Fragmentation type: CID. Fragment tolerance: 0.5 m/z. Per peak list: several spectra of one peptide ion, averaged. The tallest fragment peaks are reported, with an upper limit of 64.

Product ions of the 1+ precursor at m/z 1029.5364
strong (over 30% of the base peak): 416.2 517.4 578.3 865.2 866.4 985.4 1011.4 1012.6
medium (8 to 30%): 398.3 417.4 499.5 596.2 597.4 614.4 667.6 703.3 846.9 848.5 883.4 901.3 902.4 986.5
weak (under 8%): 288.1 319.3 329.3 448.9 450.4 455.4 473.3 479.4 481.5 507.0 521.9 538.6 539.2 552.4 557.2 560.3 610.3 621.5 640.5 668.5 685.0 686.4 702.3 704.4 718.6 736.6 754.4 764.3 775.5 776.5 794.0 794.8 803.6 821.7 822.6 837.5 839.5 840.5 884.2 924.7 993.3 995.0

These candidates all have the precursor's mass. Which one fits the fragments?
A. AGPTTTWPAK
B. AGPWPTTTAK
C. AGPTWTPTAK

C
b and y ions with a match: 3 for A, 4 for B and 7 for C.

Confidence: almost certain, 99%
Explained peaks: 398.3 -> y4-H2O; 416.2 -> y4; 417.4 -> y4 M+1; 517.4 -> y5; 596.2 -> b6-H2O; 614.4 -> b6; 703.3 -> y6; 704.4 -> y6 M+1; 865.2 -> b9-H2O; 883.4 -> b9 or y8-H2O; 901.3 -> y8; 902.4 -> y8 M+1; 1011.4 -> precursor-H2O